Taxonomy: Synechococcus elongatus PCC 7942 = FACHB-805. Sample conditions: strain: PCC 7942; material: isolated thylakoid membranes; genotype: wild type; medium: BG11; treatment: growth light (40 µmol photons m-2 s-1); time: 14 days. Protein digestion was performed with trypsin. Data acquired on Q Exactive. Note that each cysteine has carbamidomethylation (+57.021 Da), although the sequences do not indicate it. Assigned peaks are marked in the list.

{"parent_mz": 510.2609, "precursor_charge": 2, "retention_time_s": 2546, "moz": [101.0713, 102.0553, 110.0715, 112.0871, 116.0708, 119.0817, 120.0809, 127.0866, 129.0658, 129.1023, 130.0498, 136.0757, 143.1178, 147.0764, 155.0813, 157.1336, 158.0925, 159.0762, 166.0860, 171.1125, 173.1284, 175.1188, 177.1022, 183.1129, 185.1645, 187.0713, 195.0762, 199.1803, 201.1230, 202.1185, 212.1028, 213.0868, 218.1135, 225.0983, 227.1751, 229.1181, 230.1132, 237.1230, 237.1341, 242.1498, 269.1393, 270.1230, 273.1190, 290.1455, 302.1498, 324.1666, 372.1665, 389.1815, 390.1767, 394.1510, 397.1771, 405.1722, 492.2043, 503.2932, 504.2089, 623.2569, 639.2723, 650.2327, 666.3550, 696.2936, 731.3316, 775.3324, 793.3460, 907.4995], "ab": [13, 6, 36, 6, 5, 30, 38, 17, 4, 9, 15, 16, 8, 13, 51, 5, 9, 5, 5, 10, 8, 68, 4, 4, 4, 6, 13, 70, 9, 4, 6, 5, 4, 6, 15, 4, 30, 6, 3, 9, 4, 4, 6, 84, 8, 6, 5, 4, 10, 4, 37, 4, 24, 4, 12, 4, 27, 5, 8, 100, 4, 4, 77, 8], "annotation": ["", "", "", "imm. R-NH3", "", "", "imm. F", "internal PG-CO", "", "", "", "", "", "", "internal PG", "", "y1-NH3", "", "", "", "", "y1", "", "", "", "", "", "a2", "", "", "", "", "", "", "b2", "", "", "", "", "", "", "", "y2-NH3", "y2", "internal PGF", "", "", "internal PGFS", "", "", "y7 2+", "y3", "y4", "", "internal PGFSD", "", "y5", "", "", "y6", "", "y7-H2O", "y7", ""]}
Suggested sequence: ILPGFSDDR
Certainty: 99%
Mods: none | Calculated mass: 1018.5084 Da | Intensity explained: 64% | Bonds covered: 7 of 8 | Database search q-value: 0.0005 | Protein match: Permease (Synpcc7942_0518, Q31QW9) | Position in protein: 112-120